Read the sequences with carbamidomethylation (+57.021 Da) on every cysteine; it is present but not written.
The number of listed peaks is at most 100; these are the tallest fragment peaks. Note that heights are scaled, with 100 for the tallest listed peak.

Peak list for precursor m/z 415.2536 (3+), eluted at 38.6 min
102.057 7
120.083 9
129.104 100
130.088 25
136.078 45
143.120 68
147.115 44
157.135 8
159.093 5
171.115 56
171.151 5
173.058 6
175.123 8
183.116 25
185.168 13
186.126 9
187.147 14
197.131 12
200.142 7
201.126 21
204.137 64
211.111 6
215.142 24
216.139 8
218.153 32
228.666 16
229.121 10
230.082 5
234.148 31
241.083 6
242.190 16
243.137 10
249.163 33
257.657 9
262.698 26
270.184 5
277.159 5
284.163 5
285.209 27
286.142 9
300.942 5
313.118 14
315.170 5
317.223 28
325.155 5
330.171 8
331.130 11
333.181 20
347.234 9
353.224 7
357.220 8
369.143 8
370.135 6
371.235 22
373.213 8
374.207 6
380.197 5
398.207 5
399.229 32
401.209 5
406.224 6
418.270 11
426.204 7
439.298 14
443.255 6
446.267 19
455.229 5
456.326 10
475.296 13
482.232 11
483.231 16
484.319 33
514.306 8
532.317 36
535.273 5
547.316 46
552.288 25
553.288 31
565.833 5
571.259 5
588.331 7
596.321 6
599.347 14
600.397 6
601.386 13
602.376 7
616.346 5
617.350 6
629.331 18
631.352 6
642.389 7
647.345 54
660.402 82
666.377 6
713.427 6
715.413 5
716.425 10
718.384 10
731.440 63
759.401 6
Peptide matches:
  LKELIDGGTIGK | confident, 99%
Modifications: none
Formula: C55H98N14O18
Monoisotopic mass: 1242.7184 Da
Error: +16.6 ppm
Matched intensity: 37%
Backbone bonds with an ion: 11 of 11
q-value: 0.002
Source protein: Oxidoreductase (CKN69_01515, A0A2R7ZYM4)
Residues whose order the peaks leave open: none
Marked peaks:
y1-H2O	129.104
y2	204.137
y7	647.345
y1	147.115
y6	532.317
b4	484.319
LIDG internal	399.229
b4-NH3^2+	234.148
y3	317.223
y1-NH3	130.088
b3	371.235
y4-NH3^2+	201.126
y7-H2O	629.331
b2	242.190
y5	475.296
DGGT internal	331.130
y4	418.270
a4	456.326
y2-H2O	186.126
y6-H2O^2+	257.657
IDG internal	286.142
y6-H2O	514.306
immonium E	102.057
b3-H2O	353.224
DGG internal	230.082
y11^2+	565.833
y7-H2O^2+	315.170
Probably mixed in: VALTIDAK, charge 2, m/z 415.76; its peaks: b2 171.115, y2 218.153, y3 333.181, y4 446.267, y5 547.316, y6 660.402, y7 731.440

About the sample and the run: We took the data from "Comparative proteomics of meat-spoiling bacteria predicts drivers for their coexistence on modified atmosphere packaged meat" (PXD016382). Sample details: material: bacterial cells; medium: meat simulation medium; time: exponential growth phase. The enzyme used for digestion was trypsin. Instrument: Q Exactive HF-X; fragmentation: HCD.